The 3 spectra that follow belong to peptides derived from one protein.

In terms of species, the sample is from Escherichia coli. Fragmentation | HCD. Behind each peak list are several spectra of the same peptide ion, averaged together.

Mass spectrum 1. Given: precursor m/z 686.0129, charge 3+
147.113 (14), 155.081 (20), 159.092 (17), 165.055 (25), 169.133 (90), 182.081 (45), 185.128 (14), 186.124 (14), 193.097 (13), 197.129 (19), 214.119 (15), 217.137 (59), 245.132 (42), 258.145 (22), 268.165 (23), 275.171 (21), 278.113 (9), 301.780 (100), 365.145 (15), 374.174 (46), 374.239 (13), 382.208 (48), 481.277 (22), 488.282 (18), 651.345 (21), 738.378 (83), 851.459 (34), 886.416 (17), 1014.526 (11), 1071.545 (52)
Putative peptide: LMEMPGLNVGYLSYNVQK
Confidence in the match: 99%
Annotation:
147.113: y1 +K
275.171: y2 +Q
374.239: y3 +V
488.282: y4 +N
651.345: y5 +Y
738.378: y6 +S
851.459: y7 +L
1014.526: y8 +Y
1071.545: y9 +G
245.132: b2 +LM
374.174: b3 +E
886.416: b8
258.145: y2-17
217.137: a2
155.081: int(PG)
186.124: int(NV-28)
214.119: int(NV)
268.165: int(PGL)
278.113: int(YN)
365.145: int(SYN)
382.208: int(PGLN)
481.277: int(PGLNV)

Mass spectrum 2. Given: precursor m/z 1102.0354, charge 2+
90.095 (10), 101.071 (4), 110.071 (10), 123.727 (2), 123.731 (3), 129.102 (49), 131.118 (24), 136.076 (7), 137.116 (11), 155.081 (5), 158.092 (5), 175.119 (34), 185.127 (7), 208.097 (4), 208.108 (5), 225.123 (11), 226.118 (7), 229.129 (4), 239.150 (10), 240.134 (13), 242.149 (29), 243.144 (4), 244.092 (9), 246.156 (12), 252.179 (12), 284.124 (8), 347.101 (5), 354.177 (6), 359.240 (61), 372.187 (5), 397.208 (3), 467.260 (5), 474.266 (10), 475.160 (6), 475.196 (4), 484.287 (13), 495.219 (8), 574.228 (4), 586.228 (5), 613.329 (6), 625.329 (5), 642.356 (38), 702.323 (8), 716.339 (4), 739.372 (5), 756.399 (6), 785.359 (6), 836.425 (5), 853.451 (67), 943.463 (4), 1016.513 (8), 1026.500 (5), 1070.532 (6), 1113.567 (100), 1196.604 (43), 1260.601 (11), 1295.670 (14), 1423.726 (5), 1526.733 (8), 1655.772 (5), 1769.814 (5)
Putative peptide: LQKNECQVM[Oxidation]PYPNPADIAR
Confidence in the match: 99%
Annotation:
175.119: y1 +R
246.156: y2 +A
359.240: y3 +I
474.266: y4 +D
642.356: y6 +PA
756.399: y7 +N
853.451: y8 +P
1016.513: y9 +Y
1113.567: y10 +P
1260.601: y11 +M[Oxidation]
242.149: b2 +LQ
484.287: b4 +KN
613.329: b5 +E
716.339: b6 +C
943.463: b8 +QV
158.092: y1-17
229.129: y2-17
625.329: y6-17
739.372: y7-17
836.425: y8-17
1196.604: y11-64
1295.670: y12-64
1423.726: y13-64
1526.733: y14-64
1655.772: y15-64
1769.814: y16-64
225.123: b2-17
467.260: b4-17
1026.500: b9-64
185.127: int(IA)
243.144: int(KN)
244.092: int(NE)
284.124: int(PAD)
347.101: int(NEC)
354.177: int(KNE-18)
372.187: int(KNE)
397.208: int(PADI)
475.160: int(NECQ)
475.196: int(KNEC)
495.219: int(PNPAD)
101.071: immonium Q
136.076: immonium Y

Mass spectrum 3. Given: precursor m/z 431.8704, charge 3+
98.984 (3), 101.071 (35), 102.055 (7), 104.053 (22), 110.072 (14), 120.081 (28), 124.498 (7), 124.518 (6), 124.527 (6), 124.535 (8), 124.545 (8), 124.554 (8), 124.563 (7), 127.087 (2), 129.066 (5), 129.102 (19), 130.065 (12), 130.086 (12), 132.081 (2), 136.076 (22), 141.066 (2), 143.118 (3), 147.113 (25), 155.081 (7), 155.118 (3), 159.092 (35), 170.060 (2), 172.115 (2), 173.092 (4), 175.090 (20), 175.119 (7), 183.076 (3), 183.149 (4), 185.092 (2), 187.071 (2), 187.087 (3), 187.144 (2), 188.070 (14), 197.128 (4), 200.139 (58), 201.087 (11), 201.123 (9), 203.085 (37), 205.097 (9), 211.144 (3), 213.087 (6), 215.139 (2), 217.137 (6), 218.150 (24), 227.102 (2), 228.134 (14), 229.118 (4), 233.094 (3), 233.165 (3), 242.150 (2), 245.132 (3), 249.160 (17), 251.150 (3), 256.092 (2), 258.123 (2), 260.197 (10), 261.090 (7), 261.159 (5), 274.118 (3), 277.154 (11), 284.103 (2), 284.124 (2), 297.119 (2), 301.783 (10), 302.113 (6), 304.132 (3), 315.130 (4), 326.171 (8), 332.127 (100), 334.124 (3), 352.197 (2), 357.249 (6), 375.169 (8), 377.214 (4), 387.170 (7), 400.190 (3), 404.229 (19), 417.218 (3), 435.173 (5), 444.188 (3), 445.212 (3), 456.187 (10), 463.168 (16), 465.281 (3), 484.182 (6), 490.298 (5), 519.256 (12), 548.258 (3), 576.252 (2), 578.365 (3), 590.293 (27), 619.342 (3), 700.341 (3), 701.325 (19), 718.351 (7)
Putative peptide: MAEMIQADWAK
Confidence in the match: 99%
Annotation:
147.113: y1 +K
218.150: y2 +A
404.229: y3 +W
519.256: y4 +D
590.293: y5 +A
718.351: y6 +Q
203.085: b2 +MA
332.127: b3 +E
463.168: b4 +M
576.252: b5 +I
129.102: y1-18
130.086: y1-17
200.139: y2-18
201.123: y2-17
700.341: y6-18
701.325: y6-17
175.090: a2
304.132: a3
435.173: a4
548.258: a5
173.092: int(AE-28)
183.076: int(AE-18)
187.071: int(AD)
201.087: int(AE)
217.137: int(MI-28)
233.094: int(EM-28)
242.150: int(IQ)
245.132: int(MI)
258.123: int(WA)
261.090: int(EM)
274.118: int(DW-28)
302.113: int(DW)
315.130: int(QAD)
444.188: int(ADWA)
445.212: int(AEMI)
101.071: immonium Q
102.055: immonium E
104.053: immonium M
159.092: immonium W

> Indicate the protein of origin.
Dipeptide-binding protein (dppA, P23847).

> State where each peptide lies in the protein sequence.
LQKNECQVMPYPNPADIAR (257-275), LMEMPGLNVGYLSYNVQK (284-301), MAEMIQADWAK (392-402).

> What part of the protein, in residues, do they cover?
48 of 535 amino acid residues (9%).